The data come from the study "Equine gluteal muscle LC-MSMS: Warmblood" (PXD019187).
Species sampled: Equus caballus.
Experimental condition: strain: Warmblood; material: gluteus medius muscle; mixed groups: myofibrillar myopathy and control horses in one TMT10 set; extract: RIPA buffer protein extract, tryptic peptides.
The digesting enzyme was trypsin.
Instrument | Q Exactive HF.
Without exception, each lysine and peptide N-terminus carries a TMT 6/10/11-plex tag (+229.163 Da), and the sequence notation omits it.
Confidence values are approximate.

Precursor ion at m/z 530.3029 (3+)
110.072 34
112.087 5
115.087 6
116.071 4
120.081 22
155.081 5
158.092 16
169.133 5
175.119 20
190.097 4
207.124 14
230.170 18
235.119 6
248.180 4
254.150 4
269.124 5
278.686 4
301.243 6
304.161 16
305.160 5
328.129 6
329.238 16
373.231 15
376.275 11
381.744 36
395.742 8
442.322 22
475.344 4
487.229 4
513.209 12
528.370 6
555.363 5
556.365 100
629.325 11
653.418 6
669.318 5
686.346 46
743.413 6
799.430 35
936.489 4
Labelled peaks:
m/z 175.119: y(1) +R
m/z 304.161: y(2) +E
m/z 629.325: y(5) +PVE
m/z 686.346: y(6) +G
m/z 799.430: y(7) +L
m/z 936.489: y(8) +H
m/z 329.238: b(1) +V
m/z 442.322: b(2) +L
m/z 556.365: b(3) +N
m/z 653.418: b(4) +P
m/z 395.742: b(5)++ +H
m/z 158.092: y(1)-NH3
m/z 669.318: y(6)-NH3
m/z 301.243: a(1)
m/z 528.370: a(3)
m/z 155.081: GP internal
m/z 207.124: PH-CO internal
m/z 235.119: PH internal
m/z 254.150: GPV internal
m/z 110.072: H immonium
m/z 112.087: R-NH3 immonium
m/z 230.170: cleaved tag
Peptide: VLNPHLGPVEER (0.99)
Mods: only the fixed ones
Error: -4.2 ppm
Intensity explained: 72%
Cleavages seen: 9 of 11
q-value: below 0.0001
Organism: Equus caballus
Neutral mass: 1587.887 Da
Order not fixed by the main ion series: P8-E10